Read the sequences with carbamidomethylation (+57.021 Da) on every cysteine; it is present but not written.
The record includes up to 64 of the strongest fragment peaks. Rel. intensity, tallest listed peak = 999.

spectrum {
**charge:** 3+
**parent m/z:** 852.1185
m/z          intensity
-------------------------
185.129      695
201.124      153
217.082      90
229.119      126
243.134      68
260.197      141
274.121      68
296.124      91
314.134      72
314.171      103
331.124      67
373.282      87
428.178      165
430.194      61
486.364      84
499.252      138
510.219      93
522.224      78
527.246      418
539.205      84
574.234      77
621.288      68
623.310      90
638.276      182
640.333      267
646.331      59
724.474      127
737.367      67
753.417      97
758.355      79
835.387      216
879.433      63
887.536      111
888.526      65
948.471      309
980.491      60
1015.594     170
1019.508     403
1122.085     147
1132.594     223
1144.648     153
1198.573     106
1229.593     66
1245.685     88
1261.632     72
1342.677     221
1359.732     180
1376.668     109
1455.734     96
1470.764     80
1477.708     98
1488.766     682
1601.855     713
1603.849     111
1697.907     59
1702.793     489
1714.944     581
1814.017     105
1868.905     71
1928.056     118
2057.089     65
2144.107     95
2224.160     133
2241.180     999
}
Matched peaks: 185.129 b2 | 217.082 int(SE) | 243.134 int(LE) | 260.197 y2 | 296.124 int(EPS-H2O) | 314.134 int(EPS) | 314.171 b3 | 331.124 int(SEN) | 373.282 y3 | 428.178 int(PSEN) | 430.194 int(SENV) | 486.364 y4 | 522.224 int(TEQY) | 527.246 int(PSENV) | 640.333 int(PSENVI) | 724.474 y6 | 887.536 y7 | 1015.594 y8 | 1144.648 y9 | 1245.685 y10 | 1359.732 y11 | 1470.764 y12-H2O | 1488.766 y12 | 1601.855 y13 | 1697.907 y14-NH3 | 1714.944 y14 | 1814.017 y15 | 1928.056 y16 | 2057.089 y17 | 2144.107 y18 | 2224.160 y19-NH3 | 2241.180 y19
Interpretation: ALEPSENVIIENTEQYTHLILK
Certainty: near certain
Precursor mass error: +0.4 ppm; Intensity explained: 62%; Bond coverage: 18 of 21; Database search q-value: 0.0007; Protein match: Titin isoform X1 (ttn.1, A0AC58GHJ4)

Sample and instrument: The specimen is from Danio rerio. Sample details: material: regenerating mandible tissue. The digesting enzyme was trypsin. For these measurements the instrument was Q Exactive HF. These are deconvoluted peaks, so an ion of higher charge, the precursor included, can appear at its 1+ m/z.